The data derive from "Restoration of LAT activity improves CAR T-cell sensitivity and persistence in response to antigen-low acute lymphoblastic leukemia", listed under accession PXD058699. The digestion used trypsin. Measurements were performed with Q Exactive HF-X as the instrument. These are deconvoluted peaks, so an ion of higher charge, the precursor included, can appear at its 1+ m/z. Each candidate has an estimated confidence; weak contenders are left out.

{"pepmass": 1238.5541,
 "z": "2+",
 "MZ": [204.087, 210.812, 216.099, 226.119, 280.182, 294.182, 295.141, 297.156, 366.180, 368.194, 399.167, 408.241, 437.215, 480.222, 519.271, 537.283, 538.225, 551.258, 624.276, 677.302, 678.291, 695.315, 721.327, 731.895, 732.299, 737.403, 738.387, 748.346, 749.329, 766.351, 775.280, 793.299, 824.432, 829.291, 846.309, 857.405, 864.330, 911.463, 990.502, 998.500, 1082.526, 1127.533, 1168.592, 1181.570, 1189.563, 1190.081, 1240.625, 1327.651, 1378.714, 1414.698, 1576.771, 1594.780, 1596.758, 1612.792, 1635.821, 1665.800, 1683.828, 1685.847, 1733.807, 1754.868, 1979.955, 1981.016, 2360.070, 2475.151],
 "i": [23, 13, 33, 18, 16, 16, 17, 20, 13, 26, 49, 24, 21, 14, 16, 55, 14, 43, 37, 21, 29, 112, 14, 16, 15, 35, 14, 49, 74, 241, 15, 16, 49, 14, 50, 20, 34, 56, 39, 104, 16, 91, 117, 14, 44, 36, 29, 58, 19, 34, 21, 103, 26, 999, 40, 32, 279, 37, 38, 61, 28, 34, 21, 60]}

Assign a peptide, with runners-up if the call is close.
SQNS[Phospho]PQAAPTSSLESSSSIEQEK[Label:2H(4)] [98%]

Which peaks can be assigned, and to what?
[(280.182, "y2"), (408.241, "y3"), (537.283, "y4"), (737.403, "y6"), (824.432, "y7"), (911.463, "y8"), (998.500, "y9"), (1127.533, "y10"), (1240.625, "y11"), (1327.651, "y12"), (1414.698, "y13"), (1612.792, "y15"), (1683.828, "y16"), (1754.868, "y17"), (990.502, "y19(2+)"), (216.099, "b2"), (793.299, "b7"), (864.330, "b8"), (519.271, "y4-H2O"), (1594.780, "y15-H2O"), (1665.800, "y16-H2O"), (399.167, "b4-H3PO4"), (624.276, "b6-H3PO4"), (695.315, "b7-H3PO4"), (775.280, "b7-H2O"), (766.351, "b8-H3PO4"), (846.309, "b8-H2O"), (1189.563, "precursor-H3PO4(2+)"), (226.119, "internal PQ"), (297.156, "internal PQA"), (368.194, "internal PQAA")]

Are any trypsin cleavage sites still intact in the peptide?
Missed cleavages: none.